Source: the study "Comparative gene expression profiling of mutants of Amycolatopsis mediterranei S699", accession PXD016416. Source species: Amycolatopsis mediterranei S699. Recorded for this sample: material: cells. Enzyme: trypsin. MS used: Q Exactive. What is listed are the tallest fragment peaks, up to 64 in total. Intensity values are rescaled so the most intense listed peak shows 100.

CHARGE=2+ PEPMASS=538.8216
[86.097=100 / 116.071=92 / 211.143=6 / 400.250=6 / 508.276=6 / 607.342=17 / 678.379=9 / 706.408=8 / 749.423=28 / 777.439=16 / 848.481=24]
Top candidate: VPPAELVAALP
Reliability: very high
Modified residues: none
Formula: C51H85N11O14
Explained intensity: 86%
Cleavages seen: 5 of 10
Organism: Amycolatopsis mediterranei
Order not fixed by the main ion series: V1-L6
Annotation:
[86.097=100 L/I immonium / 116.071=92 y1 / 211.143=6 y2-H2O / 400.250=6 unassigned / 508.276=6 int PPAEL / 607.342=17 b6 / 678.379=9 unassigned / 706.408=8 b7 / 749.423=28 unassigned / 777.439=16 b8 / 848.481=24 b9]